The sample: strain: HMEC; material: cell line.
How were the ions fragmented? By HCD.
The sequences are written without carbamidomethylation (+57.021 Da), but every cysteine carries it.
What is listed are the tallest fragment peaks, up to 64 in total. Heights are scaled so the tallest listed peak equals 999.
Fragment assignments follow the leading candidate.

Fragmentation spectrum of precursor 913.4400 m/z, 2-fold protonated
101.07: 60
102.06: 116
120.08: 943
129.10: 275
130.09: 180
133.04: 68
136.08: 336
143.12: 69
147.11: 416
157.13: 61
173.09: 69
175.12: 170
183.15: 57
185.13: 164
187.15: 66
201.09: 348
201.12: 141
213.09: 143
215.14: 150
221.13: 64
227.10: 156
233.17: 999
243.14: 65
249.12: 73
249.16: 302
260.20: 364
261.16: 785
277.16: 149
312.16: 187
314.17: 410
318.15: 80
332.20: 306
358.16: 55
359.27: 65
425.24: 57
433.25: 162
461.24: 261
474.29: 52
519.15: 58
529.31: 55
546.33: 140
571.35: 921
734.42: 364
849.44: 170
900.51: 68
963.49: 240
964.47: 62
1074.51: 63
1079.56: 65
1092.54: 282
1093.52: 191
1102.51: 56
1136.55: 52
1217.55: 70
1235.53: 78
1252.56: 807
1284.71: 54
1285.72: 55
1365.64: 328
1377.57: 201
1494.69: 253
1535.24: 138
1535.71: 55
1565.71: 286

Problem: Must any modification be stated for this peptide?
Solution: No reportable modification.

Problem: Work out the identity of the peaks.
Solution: 147.11 (y1), 260.20 (y2), 359.27 (y3), 474.29 (y4), 571.35 (y5), 734.42 (y6), 849.44 (y7), 963.49 (y8), 1092.54 (y9), 1252.56 (y10), 1365.64 (y11), 1494.69 (y12), 1565.71 (y13), 261.16 (b2), 332.20 (b3), 461.24 (b4), 129.10 (y1-H2O), 130.09 (y1-NH3), 1074.51 (y9-H2O), 1235.53 (y10-NH3), 233.17 (a2), 433.25 (a4), 157.13 (int. LA-CO), 173.09 (int. AE-CO), 185.13 (int. LA), 201.09 (int. AE), 213.09 (int. PD), 215.14 (int. EL-CO), 243.14 (int. EL), 312.16 (int. PDV), 314.17 (int. LAE), 425.24 (int. PDVL), 519.15 (int. CEND), 102.06 (immonium E), 120.08 (immonium F), 133.04 (immonium C(cam)), 136.08 (immonium Y)

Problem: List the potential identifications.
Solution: FLAELCENDYPDVLK (0.99)

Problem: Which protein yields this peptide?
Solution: Protein diaphanous homolog 1 (DIAPH1, O60610), residues 1022 to 1036.